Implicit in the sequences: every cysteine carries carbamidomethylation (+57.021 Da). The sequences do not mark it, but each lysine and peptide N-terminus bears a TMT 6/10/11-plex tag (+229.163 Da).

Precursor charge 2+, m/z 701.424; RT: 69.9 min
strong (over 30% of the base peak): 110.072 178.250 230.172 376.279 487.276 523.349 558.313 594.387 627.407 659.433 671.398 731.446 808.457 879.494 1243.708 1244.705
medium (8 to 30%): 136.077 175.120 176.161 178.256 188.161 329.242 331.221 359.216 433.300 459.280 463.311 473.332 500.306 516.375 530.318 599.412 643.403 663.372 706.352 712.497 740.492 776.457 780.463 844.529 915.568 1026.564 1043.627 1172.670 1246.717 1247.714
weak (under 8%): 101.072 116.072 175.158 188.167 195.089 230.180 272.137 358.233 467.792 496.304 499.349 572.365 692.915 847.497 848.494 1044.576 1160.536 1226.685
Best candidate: EQALHAFK
P(correct): 0.99
Mods: only the fixed ones; Formula: C59[13C]8H106N14[15N]2O16; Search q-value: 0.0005; From protein: DEAD/DEAH box helicase domain protein (Dhaf_1595, B8FPB9); Location: 288-295; Species: Desulfitobacterium hafniense; Residues whose order the peaks leave open: none
Annotation: 230.172 -> whole tag, 110.072 -> immonium H, 558.313 -> b3, 731.446 -> y4, 671.398 -> b4, 487.276 -> b2, 376.279 -> y1, 594.387 -> y3, 808.457 -> b5, 523.349 -> y2, 879.494 -> b6, 359.216 -> b1, 643.403 -> a4, 530.318 -> a3, 780.463 -> a5, 844.529 -> y5, 331.221 -> a1, 915.568 -> y6, 1026.564 -> b7, 1043.627 -> y7, 459.280 -> a2, 692.915 -> precursor-NH3 2+, 101.072 -> immonium Q

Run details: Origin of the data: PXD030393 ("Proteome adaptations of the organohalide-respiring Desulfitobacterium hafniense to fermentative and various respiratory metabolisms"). Source species: Desulfitobacterium hafniense DCB-2. Enzyme: trypsin. Setup: Orbitrap Fusion Lumos, HCD.